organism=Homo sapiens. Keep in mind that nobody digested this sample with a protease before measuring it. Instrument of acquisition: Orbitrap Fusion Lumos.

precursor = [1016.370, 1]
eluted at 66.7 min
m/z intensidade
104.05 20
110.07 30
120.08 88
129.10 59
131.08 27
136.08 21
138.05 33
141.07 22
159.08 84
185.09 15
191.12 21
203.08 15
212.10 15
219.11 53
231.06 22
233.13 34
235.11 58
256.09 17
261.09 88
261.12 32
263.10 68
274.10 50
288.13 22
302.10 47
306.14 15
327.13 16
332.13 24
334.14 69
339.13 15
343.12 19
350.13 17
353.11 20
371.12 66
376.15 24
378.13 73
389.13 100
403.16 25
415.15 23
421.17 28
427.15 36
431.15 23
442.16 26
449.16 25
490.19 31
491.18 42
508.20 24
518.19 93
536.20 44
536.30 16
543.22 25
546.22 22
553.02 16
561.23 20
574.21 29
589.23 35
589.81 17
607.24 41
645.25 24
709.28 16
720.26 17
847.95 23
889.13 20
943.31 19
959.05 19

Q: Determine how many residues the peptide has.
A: Its length is 9 residues.

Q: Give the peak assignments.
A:
* 159.08 = b2
* 274.10 = b3
* 389.13 = b4
* 536.20 = b5
* 607.24 = b6
* 261.09 = y2-H2O
* 371.12 = b4-H2O
* 518.19 = b5-H2O
* 589.23 = b6-H2O
* 720.26 = b7-H2O
* 131.08 = a2
* 508.20 = a5
* 302.10 = internal-ADD
* 332.13 = internal-AME
* 334.14 = internal-DFA
* 378.13 = internal-DDF
* 449.16 = internal-ADDF
* 104.05 = immonium M
* 120.08 = immonium F

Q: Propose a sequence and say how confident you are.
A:
1) SADDFAMEM 99%

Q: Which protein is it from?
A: Integrator complex subunit 12 (INTS12, Q96CB8), residues 150 to 158.

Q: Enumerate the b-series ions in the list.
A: b2, b3, b4, b5 and b6.

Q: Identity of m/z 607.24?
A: The peak at m/z 607.24 is assigned to b6, which represents the first 6 residues (SADDFA), charge 1+.